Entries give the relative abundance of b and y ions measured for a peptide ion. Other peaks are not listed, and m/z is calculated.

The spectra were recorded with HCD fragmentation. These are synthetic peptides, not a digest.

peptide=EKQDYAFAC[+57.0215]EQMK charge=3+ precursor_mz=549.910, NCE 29
136.075: 37 immonium Y
147.113: 16 y1
258.145: 4 b2
278.153: 7 y2
348.146: 8 y5²⁺
383.665: 8 y6²⁺
406.212: 4 y3
457.199: 8 y7²⁺
501.230: 12 b4
535.254: 25 y4
664.294: 10 b5
695.285: 84 y5
735.331: 25 b6
766.322: 100 y6
882.399: 8 b7
913.391: 42 y7
984.428: 10 y8

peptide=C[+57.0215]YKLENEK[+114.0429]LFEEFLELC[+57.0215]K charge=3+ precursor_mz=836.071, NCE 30
147.113: 24 y1
307.143: 52 y2
324.101: 23 b2
420.228: 41 y3
452.196: 17 b3
549.270: 48 y4
565.280: 22 b4
590.277: 52 b8²⁺
646.819: 25 b9²⁺
662.354: 27 y5
694.323: 34 b5
720.353: 8 b10²⁺
784.874: 10 b11²⁺
785.403: 8 y11²⁺
808.366: 15 b6
809.423: 50 y6
849.396: 14 b12²⁺
922.930: 9 b13²⁺
937.408: 38 b7
938.465: 74 y7
1067.508: 81 y8
1214.576: 100 y9
1292.630: 11 b9
1327.660: 38 y10

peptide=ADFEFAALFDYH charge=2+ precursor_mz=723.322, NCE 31
156.077: 100 y1
187.071: 26 b2
319.140: 86 y2
334.140: 66 b3
434.167: 50 y3
463.182: 37 b4
581.235: 59 y4
681.288: 11 b6
694.320: 57 y5
765.357: 63 y6
836.394: 72 y7
983.462: 68 y8
1112.505: 19 y9

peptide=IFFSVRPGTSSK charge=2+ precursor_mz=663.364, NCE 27
261.160: 57 b2
533.288: 71 y10²⁺
576.299: 29 y6
606.822: 71 y11²⁺
732.400: 14 y7
750.430: 29 b6
918.500: 43 y9
1065.569: 100 y10
1212.637: 14 y11

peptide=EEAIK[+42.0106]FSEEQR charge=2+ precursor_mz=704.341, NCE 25
175.119: 6 y1
259.092: 12 b2
303.178: 9 y2
330.130: 32 b3
432.220: 10 y3
443.214: 12 b4
483.238: 20 y7²⁺
539.780: 21 y8²⁺
561.263: 12 y4
575.299: 19 y9²⁺
613.319: 14 b5
639.820: 1 y10²⁺
648.295: 57 y5
760.388: 5 b6
795.363: 100 y6
847.420: 1 b7
965.469: 76 y7
1078.553: 14 y8
1149.590: 12 y9

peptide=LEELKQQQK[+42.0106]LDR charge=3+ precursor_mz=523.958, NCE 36
175.119: 68 y1
202.119: 5 y3²⁺
243.134: 69 b2
290.146: 18 y2
372.177: 29 b3
403.230: 37 y3
543.307: 75 y8²⁺
573.336: 44 y4
599.849: 30 y9²⁺
664.370: 15 y10²⁺
701.394: 41 y5
728.891: 22 y11²⁺
829.453: 88 y6
957.511: 100 y7
1085.606: 33 y8

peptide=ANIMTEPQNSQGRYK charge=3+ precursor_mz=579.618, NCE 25
147.113: 1 y1
186.087: 38 b2
299.171: 15 b3
430.212: 1 b4
531.260: 2 b5
539.275: 37 y9²⁺
603.797: 9 y10²⁺
654.321: 77 y11²⁺
719.841: 100 y12²⁺
738.389: 1 y6
776.383: 49 y13²⁺
833.404: 2 y14²⁺
852.432: 2 y7
1077.544: 6 y9

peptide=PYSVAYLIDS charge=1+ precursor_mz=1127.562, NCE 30
261.123: 63 b2
348.155: 100 b3
447.224: 59 b4
518.261: 94 b5
681.324: 92 b6
794.408: 39 b7

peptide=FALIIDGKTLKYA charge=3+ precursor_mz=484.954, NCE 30
219.113: 100 b2
253.118: 52 y2
298.176: 2 y5²⁺
332.197: 28 b3
362.224: 2 y6²⁺
381.213: 16 y3
390.734: 21 y7²⁺
445.281: 6 b4
448.248: 16 y8²⁺
494.297: 6 y4
504.790: 62 y9²⁺
561.332: 58 y10²⁺
595.345: 15 y5
617.874: 66 y11²⁺
653.392: 20 y12²⁺
673.392: 2 b6
723.440: 6 y6
780.461: 23 y7
895.488: 43 y8
1008.572: 51 y9
1121.656: 5 y10

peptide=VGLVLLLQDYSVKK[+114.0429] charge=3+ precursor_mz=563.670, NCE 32
157.097: 15 b2
261.156: 26 y1
270.181: 100 b3
369.250: 25 b4
369.711: 2 y5²⁺
389.251: 60 y2
482.334: 37 b5
488.319: 21 y3
491.254: 12 y7²⁺
547.796: 16 y8²⁺
575.351: 60 y4
595.418: 35 b6
604.338: 9 y9²⁺
660.880: 9 y10²⁺
708.502: 7 b7
710.414: 5 y11²⁺
738.414: 47 y5
766.956: 3 y12²⁺
795.467: 2 y13²⁺
853.441: 94 y6
951.587: 4 b9
981.500: 54 y7
1094.584: 43 y8
1207.668: 14 y9
1320.752: 4 y10

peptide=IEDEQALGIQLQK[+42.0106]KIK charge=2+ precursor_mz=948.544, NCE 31
147.113: 5 y1
243.134: 12 b2
260.197: 4 y2
358.161: 17 b3
388.292: 5 y3
487.203: 11 b4
558.397: 17 y4
615.262: 8 b5
641.416: 4 y11²⁺
686.299: 30 b6
686.456: 13 y5
769.967: 5 y13²⁺
799.540: 20 y6
827.480: 10 y14²⁺
856.405: 9 b8
892.002: 3 y15²⁺
927.599: 31 y7
1040.683: 18 y8
1097.704: 100 y9
1210.788: 49 y10
1281.825: 41 y11
1409.884: 9 y12

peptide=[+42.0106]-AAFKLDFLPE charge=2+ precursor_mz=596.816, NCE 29
245.113: 100 y2
332.160: 2 b3
358.197: 2 y3
573.340: 2 b5
688.366: 4 b6
948.519: 7 b8

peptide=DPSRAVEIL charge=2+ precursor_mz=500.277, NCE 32
132.102: 28 y1
213.087: 1 b2
245.186: 11 y2
264.132: 2 b5²⁺
313.666: 4 b6²⁺
378.188: 14 b7²⁺
456.220: 2 b4
527.257: 7 b5
626.326: 15 b6
755.368: 100 b7
787.467: 4 y7
868.452: 19 b8

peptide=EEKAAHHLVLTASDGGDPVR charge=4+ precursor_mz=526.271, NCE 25
175.119: 7 y1
186.124: 30 y3²⁺
243.637: 5 y4²⁺
274.187: 7 y2
300.659: 9 y6²⁺
358.172: 9 y7²⁺
371.240: 100 y3
401.688: 7 y8²⁺
402.193: 7 b7²⁺
486.267: 18 y4
508.270: 12 b9²⁺
543.289: 28 y5
564.812: 18 b10²⁺
600.310: 46 y6
615.336: 26 b11²⁺
650.854: 35 b12²⁺
694.370: 21 b13²⁺
715.337: 27 y7
751.884: 14 b14²⁺
802.369: 4 y8
808.905: 4 b16²⁺